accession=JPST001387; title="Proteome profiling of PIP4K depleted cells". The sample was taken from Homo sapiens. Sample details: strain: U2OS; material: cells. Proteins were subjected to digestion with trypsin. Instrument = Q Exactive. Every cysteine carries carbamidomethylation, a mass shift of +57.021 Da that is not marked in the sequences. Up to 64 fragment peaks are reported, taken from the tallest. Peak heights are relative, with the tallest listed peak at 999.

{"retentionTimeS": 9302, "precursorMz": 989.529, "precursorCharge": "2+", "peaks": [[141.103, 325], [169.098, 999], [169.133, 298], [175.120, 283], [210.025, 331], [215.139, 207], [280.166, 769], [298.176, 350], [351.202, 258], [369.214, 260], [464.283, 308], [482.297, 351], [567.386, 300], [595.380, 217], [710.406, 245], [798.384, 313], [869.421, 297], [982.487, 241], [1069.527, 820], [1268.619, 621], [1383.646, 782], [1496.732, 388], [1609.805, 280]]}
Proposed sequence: APVTLLDAQSLAQSFFNR (good, 90%)
Modified residues: none
Chemical formula: C89H140N24O27
Matched intensity: 93%
Bonds covered: 10 of 17
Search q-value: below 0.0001
Protein match: Protein phosphatase 1F (PPM1F, P49593)
Position in protein: 115-132
Species: Homo sapiens
Order taken from the database: A1-P2, V3-T4, A8-Q9, Q13-N17
Marked peaks:
* 169.098 = b2
* 1069.527 = y9
* 1383.646 = y12
* 280.166 = int PVT-H2O
* 1268.619 = y11
* 1496.732 = y13
* 482.297 = b5
* 298.176 = int PVT
* 141.103 = a2
* 798.384 = y6
* 464.283 = b5-H2O
* 567.386 = a6
* 869.421 = y7
* 175.120 = y1
* 1609.805 = y14
* 369.214 = b4
* 351.202 = b4-H2O
* 710.406 = b7
* 982.487 = y8
* 595.380 = b6
* 215.139 = int TL